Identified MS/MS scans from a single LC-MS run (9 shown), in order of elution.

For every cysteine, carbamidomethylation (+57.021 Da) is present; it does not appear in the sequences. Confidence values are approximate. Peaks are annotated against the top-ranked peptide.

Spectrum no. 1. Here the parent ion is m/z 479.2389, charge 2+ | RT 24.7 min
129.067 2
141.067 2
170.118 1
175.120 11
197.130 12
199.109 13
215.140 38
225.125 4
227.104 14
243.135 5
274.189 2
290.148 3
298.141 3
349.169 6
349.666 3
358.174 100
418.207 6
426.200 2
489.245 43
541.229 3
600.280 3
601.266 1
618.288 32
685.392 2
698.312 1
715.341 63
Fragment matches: y(1) at 175.120, internal PE-CO at 199.109, a(2) at 215.140, b(2)-H2O at 225.125, internal PE at 227.104, b(2) at 243.135, y(2) at 290.148, internal PEA at 298.141, y(6)-H2O++ at 349.169, y(6)++ at 358.174, y(3) at 418.207, internal PEAQ at 426.200, y(4) at 489.245, internal PEAQD at 541.229, y(5)-H2O at 600.280, y(5)-NH3 at 601.266, y(5) at 618.288, y(6)-NH3 at 698.312, y(6) at 715.341
Peptide matches:
  ELPEAQDR - almost certain
Modifications: none; Mass error: +7.2 ppm

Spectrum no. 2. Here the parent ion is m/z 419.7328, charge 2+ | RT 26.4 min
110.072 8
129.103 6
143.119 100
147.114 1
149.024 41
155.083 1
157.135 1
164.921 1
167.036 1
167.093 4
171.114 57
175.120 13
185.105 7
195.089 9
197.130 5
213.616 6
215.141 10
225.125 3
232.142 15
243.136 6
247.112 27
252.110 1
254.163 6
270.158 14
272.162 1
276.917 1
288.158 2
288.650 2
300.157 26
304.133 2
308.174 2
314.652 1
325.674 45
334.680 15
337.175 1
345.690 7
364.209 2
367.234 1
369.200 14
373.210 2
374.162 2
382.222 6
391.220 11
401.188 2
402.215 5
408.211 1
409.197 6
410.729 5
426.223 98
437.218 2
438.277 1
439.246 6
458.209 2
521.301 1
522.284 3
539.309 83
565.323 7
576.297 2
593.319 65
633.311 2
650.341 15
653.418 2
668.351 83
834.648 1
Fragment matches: imm H at 110.072, a(2) at 143.119, internal GH-CO at 167.093, b(2) at 171.114, y(1) at 175.120, internal GH at 195.089, y(4)++ at 213.616, internal LE-CO at 215.141, internal LE-H2O at 225.125, y(2) at 232.142, internal LE at 243.136, internal GHG at 252.110, y(5)++ at 270.158, a(3) at 272.162, b(3) at 300.157, internal LGH at 308.174, y(6)-H2O++ at 325.674, y(6)++ at 334.680, y(3) at 369.200, y(7)++ at 391.220, y(4)-H2O at 408.211, y(4)-NH3 at 409.197, p-H2O++ at 410.729, y(4) at 426.223, internal ELGH at 437.218, y(5)-NH3 at 522.284, y(5) at 539.309, y(6)-H2O at 650.341, y(6) at 668.351
Peptide matches:
  GLELGHGR - almost certain
Modifications: none; Mass error: +6.4 ppm

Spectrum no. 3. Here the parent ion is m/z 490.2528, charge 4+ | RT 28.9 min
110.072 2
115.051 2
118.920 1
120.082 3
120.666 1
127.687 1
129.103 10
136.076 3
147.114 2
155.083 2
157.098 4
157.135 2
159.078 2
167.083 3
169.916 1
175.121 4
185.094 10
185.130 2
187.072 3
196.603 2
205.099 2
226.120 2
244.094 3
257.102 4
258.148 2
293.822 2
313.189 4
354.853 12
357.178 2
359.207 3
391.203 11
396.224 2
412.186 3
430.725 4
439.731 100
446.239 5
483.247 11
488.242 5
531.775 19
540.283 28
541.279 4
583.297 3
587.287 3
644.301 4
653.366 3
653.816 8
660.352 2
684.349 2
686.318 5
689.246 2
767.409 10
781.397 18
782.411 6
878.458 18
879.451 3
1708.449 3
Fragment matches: imm H at 110.072, internal GG at 115.051, internal GP at 155.083, internal PS-CO at 157.098, internal AL-CO at 157.135, internal EG-CO at 159.078, internal PS-H2O at 167.083, y(1) at 175.121, internal PS at 185.094, internal AL at 185.130, internal EG at 187.072, b(5)-H2O++ at 226.120, internal GGE at 244.094, b(2) at 258.148, y(10)+++ at 354.853, internal LGGE at 357.178, y(3) at 359.207, y(7)++ at 391.203, internal PGALG at 396.224, y(8)-H2O++ at 430.725, y(8)++ at 439.731, y(4) at 446.239, y(9)++ at 483.247, y(10)++ at 531.775, b(6) at 540.283, y(5) at 583.297, y(11)-H2O++ at 587.287, b(7) at 653.366, y(6) at 684.349, b(9) at 767.409, y(7) at 781.397, y(8) at 878.458
Peptide matches:
  KEGPGALGGEPSPPTHSPSR - almost certain
Modifications: none; Mass error: +8.5 ppm

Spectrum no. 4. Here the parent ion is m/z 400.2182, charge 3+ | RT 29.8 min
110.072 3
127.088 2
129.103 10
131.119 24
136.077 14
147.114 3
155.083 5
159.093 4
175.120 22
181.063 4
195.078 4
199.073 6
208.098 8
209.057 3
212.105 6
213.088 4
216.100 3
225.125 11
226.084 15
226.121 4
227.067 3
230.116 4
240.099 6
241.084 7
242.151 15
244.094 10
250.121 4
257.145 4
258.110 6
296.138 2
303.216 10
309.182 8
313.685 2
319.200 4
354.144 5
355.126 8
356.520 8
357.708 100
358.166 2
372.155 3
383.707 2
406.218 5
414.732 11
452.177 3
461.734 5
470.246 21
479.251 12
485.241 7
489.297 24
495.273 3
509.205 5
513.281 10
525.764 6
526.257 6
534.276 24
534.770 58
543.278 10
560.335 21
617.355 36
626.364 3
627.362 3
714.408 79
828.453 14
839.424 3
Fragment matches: internal PG-CO at 127.088, internal PG at 155.083, imm W at 159.093, y(1) at 175.120, internal NP at 212.105, internal EN-CO at 216.100, b(2)-NH3 at 225.125, internal EN-H2O at 226.084, internal PGA at 226.121, internal QE-CO at 230.116, internal QE-H2O at 240.099, b(2) at 242.151, internal EN at 244.094, internal QE at 258.110, y(2) at 303.216, y(5)++ at 309.182, internal QEN-H2O at 354.144, y(6)++ at 357.708, internal QEN at 372.155, y(7)-NH3++ at 406.218, y(7)++ at 414.732, y(8)-H2O++ at 470.246, y(8)++ at 479.251, b(4) at 485.241, y(3) at 489.297, y(9)-H2O++ at 534.276, y(9)-NH3++ at 534.770, y(9)++ at 543.278, y(4) at 560.335, y(5) at 617.355, y(6) at 714.408, y(7) at 828.453
Peptide matches:
  LQENPGAWKR - almost certain
Modifications: none; Mass error: +6.1 ppm

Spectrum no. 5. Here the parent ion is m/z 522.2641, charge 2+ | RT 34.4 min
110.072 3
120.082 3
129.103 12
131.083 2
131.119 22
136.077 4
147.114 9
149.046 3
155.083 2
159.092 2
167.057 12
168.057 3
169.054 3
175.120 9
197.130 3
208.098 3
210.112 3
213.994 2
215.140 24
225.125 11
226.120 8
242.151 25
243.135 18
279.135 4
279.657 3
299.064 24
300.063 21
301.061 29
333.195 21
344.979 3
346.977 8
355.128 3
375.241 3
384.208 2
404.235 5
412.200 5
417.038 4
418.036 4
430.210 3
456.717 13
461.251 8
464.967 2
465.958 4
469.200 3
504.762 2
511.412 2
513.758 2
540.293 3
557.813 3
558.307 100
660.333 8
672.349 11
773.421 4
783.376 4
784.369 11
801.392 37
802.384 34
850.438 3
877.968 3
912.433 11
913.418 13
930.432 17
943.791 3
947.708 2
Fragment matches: y(1)-H2O at 129.103, y(1) at 147.114, internal PG at 155.083, imm W at 159.092, a(2) at 215.140, b(2)-H2O at 225.125, internal PGA at 226.120, b(2) at 243.135, y(5)++ at 279.657, y(2) at 333.195, y(3) at 404.235, internal PGAW at 412.200, y(8)-H2O++ at 456.717, y(4) at 461.251, b(4)-NH3 at 469.200, y(5) at 558.307, y(6) at 672.349, y(7)-H2O at 783.376, y(7)-NH3 at 784.369, y(7) at 801.392, y(8)-H2O at 912.433, y(8)-NH3 at 913.418, y(8) at 930.432
Peptide matches:
  LQ[+0.9840]ENPGAWK - almost certain
Modifications: deamidation on Q2; Mass error: +5.1 ppm

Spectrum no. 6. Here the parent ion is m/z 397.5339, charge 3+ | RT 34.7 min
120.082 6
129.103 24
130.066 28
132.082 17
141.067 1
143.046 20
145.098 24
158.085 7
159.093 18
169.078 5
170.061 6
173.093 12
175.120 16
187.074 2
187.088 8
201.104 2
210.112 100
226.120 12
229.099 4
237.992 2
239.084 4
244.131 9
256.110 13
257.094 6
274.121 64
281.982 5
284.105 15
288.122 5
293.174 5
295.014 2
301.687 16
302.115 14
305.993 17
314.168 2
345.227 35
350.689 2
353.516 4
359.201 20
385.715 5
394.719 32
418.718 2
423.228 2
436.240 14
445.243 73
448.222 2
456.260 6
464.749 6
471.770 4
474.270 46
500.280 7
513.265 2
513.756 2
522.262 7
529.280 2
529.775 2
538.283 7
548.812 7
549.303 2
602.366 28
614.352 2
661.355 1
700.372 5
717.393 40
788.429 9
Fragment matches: internal TA-CO at 145.098, imm W at 159.093, internal TA at 173.093, y(1) at 175.120, internal AD at 187.074, internal DK at 244.131, a(2) at 274.121, b(2)-H2O at 284.105, internal TAD at 288.122, y(5)-NH3++ at 293.174, y(5)++ at 301.687, b(2) at 302.115, y(3) at 345.227, y(6)-NH3++ at 350.689, y(6)++ at 359.201, y(7)-H2O++ at 385.715, y(7)++ at 394.719, y(8)-H2O++ at 436.240, y(8)++ at 445.243, y(4)-H2O at 456.260, y(4) at 474.270, y(9)-H2O++ at 529.280, y(9)-NH3++ at 529.775, y(9)++ at 538.283, y(5) at 602.366, y(6)-NH3 at 700.372, y(6) at 717.393, y(7) at 788.429
Peptide matches:
  N[+0.9840]WTADKEGLR - almost certain
Modifications: deamidation on N1; Mass error: +6.0 ppm

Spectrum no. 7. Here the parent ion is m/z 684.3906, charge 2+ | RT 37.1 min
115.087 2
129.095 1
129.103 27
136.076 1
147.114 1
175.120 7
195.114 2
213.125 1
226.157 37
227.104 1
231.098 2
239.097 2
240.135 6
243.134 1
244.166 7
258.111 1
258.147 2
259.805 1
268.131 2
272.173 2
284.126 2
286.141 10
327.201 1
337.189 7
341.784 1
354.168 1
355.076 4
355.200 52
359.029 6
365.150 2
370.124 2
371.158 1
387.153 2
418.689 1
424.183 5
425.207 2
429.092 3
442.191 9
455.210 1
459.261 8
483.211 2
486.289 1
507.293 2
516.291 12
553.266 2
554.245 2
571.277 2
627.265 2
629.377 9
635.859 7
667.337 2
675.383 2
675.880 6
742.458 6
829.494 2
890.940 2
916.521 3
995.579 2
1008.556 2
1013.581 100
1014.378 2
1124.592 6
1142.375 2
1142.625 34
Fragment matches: y(1) at 175.120, b(2) at 226.157, internal EP at 227.104, internal KE-H2O at 240.135, internal KE at 258.147, a(3) at 327.201, b(3)-H2O at 337.189, b(3) at 355.200, y(10)++ at 507.293, y(5) at 516.291, y(6) at 629.377, y(12)++ at 635.859, p-H2O++ at 675.383, p-NH3++ at 675.880, y(7) at 742.458, y(8) at 829.494, y(9) at 916.521, y(10)-H2O at 995.579, y(10) at 1013.581, y(11) at 1142.625
Peptide matches:
  PKEPSSLLGGVQR - almost certain
Modifications: none; Mass error: +7.1 ppm

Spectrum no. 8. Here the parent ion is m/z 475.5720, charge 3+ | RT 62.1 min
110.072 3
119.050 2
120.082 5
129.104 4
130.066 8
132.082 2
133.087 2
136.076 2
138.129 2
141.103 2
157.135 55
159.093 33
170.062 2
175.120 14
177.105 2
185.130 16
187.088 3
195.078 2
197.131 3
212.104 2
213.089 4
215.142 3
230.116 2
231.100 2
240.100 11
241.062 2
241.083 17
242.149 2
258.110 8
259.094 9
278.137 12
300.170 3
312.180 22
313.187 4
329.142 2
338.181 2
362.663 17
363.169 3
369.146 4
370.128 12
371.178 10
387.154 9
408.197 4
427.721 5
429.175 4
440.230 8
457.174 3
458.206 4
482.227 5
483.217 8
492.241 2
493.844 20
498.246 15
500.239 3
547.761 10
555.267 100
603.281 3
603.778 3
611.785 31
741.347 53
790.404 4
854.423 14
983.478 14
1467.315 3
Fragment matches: imm H at 110.072, a(2) at 157.135, imm W at 159.093, y(1) at 175.120, b(2) at 185.130, internal QE-CO at 230.116, internal EE-CO at 231.100, internal QE-H2O at 240.100, internal EE-H2O at 241.083, internal LQ at 242.149, internal QE at 258.110, internal EE at 259.094, y(5)++ at 278.137, internal LW at 300.170, y(2) at 312.180, b(3) at 313.187, y(6)-NH3++ at 362.663, y(6)++ at 371.178, internal QEE at 387.154, y(7)++ at 427.721, y(8)++ at 492.241, y(4) at 498.246, internal LQEE at 500.239, y(9)-H2O++ at 547.761, y(5) at 555.267, y(10)-H2O++ at 611.785, y(6) at 741.347, y(8) at 983.478
Peptide matches:
  ALQEELWGGEHR - almost certain
Modifications: none; Mass error: +6.8 ppm

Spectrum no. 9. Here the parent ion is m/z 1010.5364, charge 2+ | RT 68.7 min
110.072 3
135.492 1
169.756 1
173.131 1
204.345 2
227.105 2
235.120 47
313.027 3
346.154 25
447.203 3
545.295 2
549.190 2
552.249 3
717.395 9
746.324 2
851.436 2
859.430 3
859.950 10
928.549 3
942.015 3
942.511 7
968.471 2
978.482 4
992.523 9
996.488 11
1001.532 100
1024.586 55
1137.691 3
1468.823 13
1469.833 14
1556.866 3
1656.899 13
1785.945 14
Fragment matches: imm H at 110.072, internal PE at 227.105, b(2) at 235.120, b(3)-H2O at 346.154, b(4)-H2O at 447.203, b(5) at 552.249, y(7) at 717.395, y(18)++ at 942.015, y(18)++ isotope at 942.511, b(9)-H2O at 978.482, b(9) at 996.488, p-H2O++ at 1001.532, y(10) at 1024.586, y(14) at 1468.823, y(14) isotope at 1469.833, y(16) at 1656.899, y(17) at 1785.945
Peptide matches:
  HPETSPSFLPPLPSLGTSR - highly likely
Modifications: none; Mass error: +7.8 ppm

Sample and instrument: Organism(s): Homo sapiens. Enzyme used for proteolysis: trypsin. Fragmented by HCD.